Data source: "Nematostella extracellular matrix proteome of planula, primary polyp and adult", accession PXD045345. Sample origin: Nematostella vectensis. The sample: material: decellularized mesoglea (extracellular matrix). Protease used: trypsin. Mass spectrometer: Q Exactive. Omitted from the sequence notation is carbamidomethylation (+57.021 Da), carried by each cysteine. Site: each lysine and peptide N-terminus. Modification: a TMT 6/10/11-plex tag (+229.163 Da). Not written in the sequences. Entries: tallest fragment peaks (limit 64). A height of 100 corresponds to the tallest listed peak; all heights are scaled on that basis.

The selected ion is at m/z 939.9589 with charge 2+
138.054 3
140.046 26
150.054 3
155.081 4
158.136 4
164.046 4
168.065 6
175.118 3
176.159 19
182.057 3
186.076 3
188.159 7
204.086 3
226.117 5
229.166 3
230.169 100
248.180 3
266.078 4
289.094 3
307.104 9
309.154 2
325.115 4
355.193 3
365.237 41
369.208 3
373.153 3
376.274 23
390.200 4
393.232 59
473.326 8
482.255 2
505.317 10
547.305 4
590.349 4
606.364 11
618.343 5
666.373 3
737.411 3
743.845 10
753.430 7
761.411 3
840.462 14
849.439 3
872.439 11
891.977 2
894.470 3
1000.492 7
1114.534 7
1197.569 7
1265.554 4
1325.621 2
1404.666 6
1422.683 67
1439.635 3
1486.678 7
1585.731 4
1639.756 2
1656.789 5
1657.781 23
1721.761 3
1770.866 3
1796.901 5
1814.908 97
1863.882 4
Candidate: YPGAM[Oxidation]NCSFTEK 0.99
Mods: oxidation on M5; Precursor error: -1.3 ppm; Explained intensity: 55%; Bonds covered: 10 of 11; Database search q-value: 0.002; From protein: 2-oxoisovalerate dehydrogenase subunit alpha (NEMVEDRAFT_v1g183894, A7RZV6); Position in protein: 50-61; Measured neutral mass: 1877.903 Da
Ion assignments:
226.117	int PGA
230.169	tag ion
365.237	a1
373.153	int PGAM[Oxidation]
376.274	y1
393.232	b1
505.317	y2
547.305	b3
590.349	a4
606.364	y3
618.343	b4
743.845	y11++
753.430	y4
840.462	y5
1000.492	y6
1114.534	y7
1197.569	y8-CH4SO
1422.683	y11-CH4SO
1439.635	b11-CH4SO
1486.678	y11